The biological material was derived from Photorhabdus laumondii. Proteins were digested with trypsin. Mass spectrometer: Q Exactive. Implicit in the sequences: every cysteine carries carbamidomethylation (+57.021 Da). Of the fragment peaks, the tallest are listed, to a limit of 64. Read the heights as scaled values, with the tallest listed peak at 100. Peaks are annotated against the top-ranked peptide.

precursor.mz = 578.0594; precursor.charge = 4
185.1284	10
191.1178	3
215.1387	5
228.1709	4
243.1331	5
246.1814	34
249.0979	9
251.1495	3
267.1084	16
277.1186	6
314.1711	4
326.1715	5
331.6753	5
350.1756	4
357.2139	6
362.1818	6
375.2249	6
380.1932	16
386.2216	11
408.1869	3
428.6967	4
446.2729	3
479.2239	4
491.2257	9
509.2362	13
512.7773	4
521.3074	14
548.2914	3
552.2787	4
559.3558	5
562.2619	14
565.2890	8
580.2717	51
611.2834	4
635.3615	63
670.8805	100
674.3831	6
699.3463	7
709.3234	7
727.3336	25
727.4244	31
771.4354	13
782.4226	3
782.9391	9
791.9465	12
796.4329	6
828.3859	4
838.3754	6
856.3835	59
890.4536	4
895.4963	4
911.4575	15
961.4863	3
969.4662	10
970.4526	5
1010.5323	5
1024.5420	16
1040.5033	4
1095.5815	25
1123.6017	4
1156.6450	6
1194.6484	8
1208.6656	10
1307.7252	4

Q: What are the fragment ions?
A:
670.8805	y12^2+
635.3615	y11^2+
856.3835	b7
580.2717	b5
246.1814	y2
727.4244	y13^2+
727.3336	b6
267.1084	b2
380.1932	b3
521.3074	y9^2+
562.2619	b5-H2O
509.2362	b4
791.9465	y14^2+
386.2216	y10^3+
185.1284	int. LA
969.4662	b8
491.2257	b4-H2O
249.0979	b2-H2O
782.9391	y14-H2O^2+
699.3463	a6
709.3234	b6-H2O
362.1818	b3-H2O
1156.6450	y10
357.2139	y3-H2O
838.3754	b7-H2O
375.2249	y3
277.1186	int. FE
243.1331	int. LE
215.1387	int. LE-CO
828.3859	a7
428.6967	b7^2+
314.1711	int. LEA
552.2787	a5
228.1709	y2-H2O
1040.5033	b9
251.1495	int. HL

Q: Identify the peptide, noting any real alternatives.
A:
1. EHLEAFELALDNVRPTVEVK - 0.99

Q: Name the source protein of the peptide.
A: Small ribosomal subunit protein uS7 (rpsG, Q7N9B3), residues 57 to 76.

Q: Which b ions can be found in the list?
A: b2, b3, b4, b5, b6, b7, b8 and b9.

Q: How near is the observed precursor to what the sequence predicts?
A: Compared with the calculated m/z (578.0589), the error amounts to +0.9 ppm.